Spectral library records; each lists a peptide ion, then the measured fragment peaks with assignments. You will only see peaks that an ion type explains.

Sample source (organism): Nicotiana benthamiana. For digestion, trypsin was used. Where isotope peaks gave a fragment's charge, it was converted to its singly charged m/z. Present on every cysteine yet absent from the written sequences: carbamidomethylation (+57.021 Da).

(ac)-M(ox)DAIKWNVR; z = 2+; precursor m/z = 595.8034
159.0917,0.027 [imm W]
162.0583,0.019 [a1]
175.1190,0.061 [y1]
187.0712,0.022 [internal DA]
190.0533,0.277 [b1]
300.1546,0.015 [internal DAI]
312.1188,0.121 [b3-CH4SO]
358.1067,0.018 [b3-H2O]
376.1171,0.382 [b3]
425.2029,0.016 [b4-CH4SO]
461.2061,0.033 [a4]
489.2015,0.025 [b4]
702.4047,1.000 [y5]
815.4883,0.016 [y6]
1001.5529,0.103 [y8]
1190.5985,0.110 [precursor]
Est. probability: 85%

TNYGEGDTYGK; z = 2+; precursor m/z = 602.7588
102.0555,0.028 [imm E]
129.1024,0.102 [y1-H2O]
130.0865,0.035 [y1-NH3]
136.0758,0.348 [imm Y]
147.1129,0.058 [y1]
186.1237,0.032 [y2-H2O]
187.0713,0.023 [internal GE]
187.1077,0.030 [y2-NH3]
188.1030,0.100 [a2]
198.0874,0.066 [b2-H2O]
199.0714,0.123 [b2-NH3]
204.1344,0.229 [y2]
216.0979,1.000 [b2]
221.0920,0.045 [internal YG]
250.1187,0.089 [internal NY-CO]
278.1133,0.037 [internal NY]
350.1351,0.020 [internal YGE]
361.1506,0.023 [b3-H2O]
362.1331,0.043 [b3-NH3]
367.1975,0.198 [y3]
379.1605,0.042 [b3]
419.1560,0.100 [b4-NH3]
468.2455,0.211 [y4]
548.1997,0.027 [b5-NH3]
583.2723,0.058 [y5]
605.2198,0.041 [b6-NH3]
622.2844,0.027 [y6-H2O]
640.2940,0.433 [y6]
751.3270,0.058 [y7-H2O]
769.3364,0.208 [y7]
808.3484,0.040 [y8-H2O]
826.3582,0.830 [y8]
971.4103,0.054 [y9-H2O]
989.4213,0.695 [y9]
1086.4370,0.045 [y10-NH3]
1103.4648,0.031 [y10]
Est. probability: 99%

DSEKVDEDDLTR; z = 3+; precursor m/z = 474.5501
102.0554,0.358 [imm E]
175.0714,0.834 [a2]
175.1190,0.569 [y1]
185.0557,0.156 [b2-H2O]
203.0662,0.385 [b2]
217.0817,0.115 [internal SE]
259.1401,0.126 [y2-NH3]
276.1666,1.000 [y2]
314.0977,0.093 [b3-H2O]
389.2505,0.835 [y3]
472.2405,0.090 [internal EKVD]
504.2768,0.978 [y4]
541.2621,0.106 [b5-H2O]
559.2734,0.241 [b5]
619.3048,0.687 [y5]
674.2998,0.201 [b6]
730.3355,0.208 [y6-H2O]
748.3478,0.170 [y6]
803.3422,0.085 [b7]
845.3644,0.093 [y7-H2O]
863.3738,0.403 [y7]
944.4327,0.085 [y8-H2O]
962.4426,0.337 [y8]
1090.5374,0.093 [y9]
1201.5706,0.287 [y10-H2O]
Est. probability: 99%

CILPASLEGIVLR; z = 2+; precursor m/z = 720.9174
102.0554,0.034 [imm E]
133.0431,0.024 [a1]
141.1022,0.026 [internal PA-CO]
169.0971,0.035 [internal PA]
175.1190,0.047 [y1]
183.1492,0.021 [internal LP-CO]
211.1439,0.017 [internal LP]
215.1388,0.024 [internal LE-CO]
243.1339,0.022 [internal LE]
246.1270,0.469 [a2]
256.1289,0.019 [internal PAS]
274.1218,0.621 [b2]
288.2025,0.018 [y2]
359.2108,0.014 [a3]
369.1942,0.015 [b3-H2O]
387.2057,0.127 [b3]
387.2711,0.019 [y3]
557.3766,0.058 [y5]
686.4194,0.048 [y6]
799.5037,0.039 [y7]
886.5366,0.098 [y8]
957.5739,0.064 [y9]
1036.6155,0.014 [y10-H2O]
1054.6255,1.000 [y10]
1167.7096,0.207 [y11]
Est. probability: 99%